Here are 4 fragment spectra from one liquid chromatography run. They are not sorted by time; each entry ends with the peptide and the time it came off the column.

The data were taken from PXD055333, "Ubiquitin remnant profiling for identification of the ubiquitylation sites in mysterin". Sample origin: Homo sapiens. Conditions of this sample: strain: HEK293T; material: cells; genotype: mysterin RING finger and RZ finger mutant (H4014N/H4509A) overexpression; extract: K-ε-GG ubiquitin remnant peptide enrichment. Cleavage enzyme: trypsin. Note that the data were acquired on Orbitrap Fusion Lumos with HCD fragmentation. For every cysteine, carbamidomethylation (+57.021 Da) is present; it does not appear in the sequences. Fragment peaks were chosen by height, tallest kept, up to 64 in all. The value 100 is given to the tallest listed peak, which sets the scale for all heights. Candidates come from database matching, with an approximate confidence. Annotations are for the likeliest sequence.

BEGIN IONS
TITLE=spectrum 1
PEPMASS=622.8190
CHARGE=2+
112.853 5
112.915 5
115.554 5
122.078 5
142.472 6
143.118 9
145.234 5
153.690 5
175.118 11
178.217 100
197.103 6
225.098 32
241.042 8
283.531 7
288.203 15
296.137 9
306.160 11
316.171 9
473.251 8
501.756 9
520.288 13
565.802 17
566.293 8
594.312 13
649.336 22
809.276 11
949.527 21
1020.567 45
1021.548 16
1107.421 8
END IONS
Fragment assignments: y1 +R at 175.118, y2 +M at 306.160, y4 +TL at 520.288, y5 +E at 649.336, y5-H2O++ at 316.171, y7-H2O++ at 501.756
Sequences that fit:
1. (-17.03)-QLEK(+114.04)ETLMR (confidence 0.99)
Elution time: 59.1 minutes

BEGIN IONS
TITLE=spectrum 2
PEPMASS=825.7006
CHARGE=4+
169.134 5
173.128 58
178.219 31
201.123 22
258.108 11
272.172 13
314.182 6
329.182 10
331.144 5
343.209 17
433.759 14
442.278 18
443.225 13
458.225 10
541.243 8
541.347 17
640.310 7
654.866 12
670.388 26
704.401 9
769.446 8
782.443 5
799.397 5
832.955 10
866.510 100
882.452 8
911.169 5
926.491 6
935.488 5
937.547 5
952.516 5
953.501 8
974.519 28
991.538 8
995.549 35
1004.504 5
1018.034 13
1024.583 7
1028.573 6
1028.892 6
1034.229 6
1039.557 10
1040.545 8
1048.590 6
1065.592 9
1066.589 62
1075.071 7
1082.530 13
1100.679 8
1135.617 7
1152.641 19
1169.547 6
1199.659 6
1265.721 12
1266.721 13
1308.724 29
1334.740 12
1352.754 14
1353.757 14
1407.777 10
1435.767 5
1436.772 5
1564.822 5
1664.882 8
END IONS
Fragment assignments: y2 +PR at 272.172, y3 +A at 343.209, y4 +V at 442.278, y5 +V at 541.347, y6 +E at 670.388, y8 +PV at 866.510, y8++ at 433.759, y9 +E at 995.549, y10 +A at 1066.589, y11 +K(+114.04) at 1308.724, y11++ at 654.866, y12++ +V at 704.401, y15 +GAE at 1664.882, y15++ at 832.955, y17++ +PW at 974.519, y18++ +S at 1018.034, y21++ +HIL at 1199.659, b2 +SL at 201.123, b3 +Q at 329.182, b4 +E at 458.225, b9 at 1039.557, b10 +I at 1152.641, b11 +L at 1265.721, b12 +S at 1352.754, b25+++ at 953.501, b10-NH3 at 1135.617, b12-H2O at 1334.740, a2 at 173.128, int. QE at 258.108, int. K(+114.04)A at 314.182, int. K(+114.04)AE at 443.225, int. PWGAE at 541.243, int. PWGAEV at 640.310, b11 isotope at 1266.721, b12 isotope at 1353.757
Sequences that fit:
1. SLQELFLAHILSPWGAEVK(+114.04)AEPVEVVAPR (confidence 0.99)
Elution time: 101.7 minutes

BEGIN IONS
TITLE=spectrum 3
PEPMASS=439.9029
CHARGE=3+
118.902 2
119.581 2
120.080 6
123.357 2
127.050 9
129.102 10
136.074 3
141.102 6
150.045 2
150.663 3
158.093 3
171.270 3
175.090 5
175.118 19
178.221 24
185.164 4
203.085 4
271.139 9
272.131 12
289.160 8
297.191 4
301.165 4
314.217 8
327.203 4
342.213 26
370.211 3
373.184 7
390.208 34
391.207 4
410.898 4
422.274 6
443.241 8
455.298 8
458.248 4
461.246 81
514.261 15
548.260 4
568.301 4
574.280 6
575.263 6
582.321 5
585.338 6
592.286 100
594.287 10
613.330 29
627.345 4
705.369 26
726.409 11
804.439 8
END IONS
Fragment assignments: y1 +R at 175.118, y2 +N at 289.160, y3 +T at 390.208, y4 +A at 461.246, y5 +M at 592.286, y6 +I at 705.369, y7 +V at 804.439, b4 at 514.261, b5 +V at 613.330, b6 +I at 726.409, y1-NH3 at 158.093, y2-NH3 at 272.131, y3-NH3 at 373.184, y5-H2O at 574.280, y5-NH3 at 575.263, a5 at 585.338, int. MA-CO at 175.090, int. MA at 203.085, int. VK(+114.04)-CO at 314.217, int. VK(+114.04) at 342.213, int. K(+114.04)VI at 455.298
Sequences that fit:
1. GDVK(+114.04)VIMATNR (confidence 0.99)
Elution time: 45.6 minutes

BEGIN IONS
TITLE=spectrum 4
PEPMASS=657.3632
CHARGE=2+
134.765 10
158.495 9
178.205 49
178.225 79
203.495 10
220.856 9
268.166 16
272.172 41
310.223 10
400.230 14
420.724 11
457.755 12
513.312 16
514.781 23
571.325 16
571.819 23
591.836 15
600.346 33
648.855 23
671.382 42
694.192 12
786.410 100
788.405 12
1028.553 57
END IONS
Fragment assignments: y2 +PR at 272.172, y3 +Q at 400.230, y4 +L at 513.312, y5 +S at 600.346, y6 +A at 671.382, y7 +D at 786.410, y8 +K(+114.04) at 1028.553, y8++ at 514.781, y9++ +I at 571.325, b8++ at 457.755, b3-H2O at 268.166, parent-NH3++ at 648.855
Sequences that fit:
1. ATIK(+114.04)DASLQPR (confidence 0.99)
Elution time: 43.3 minutes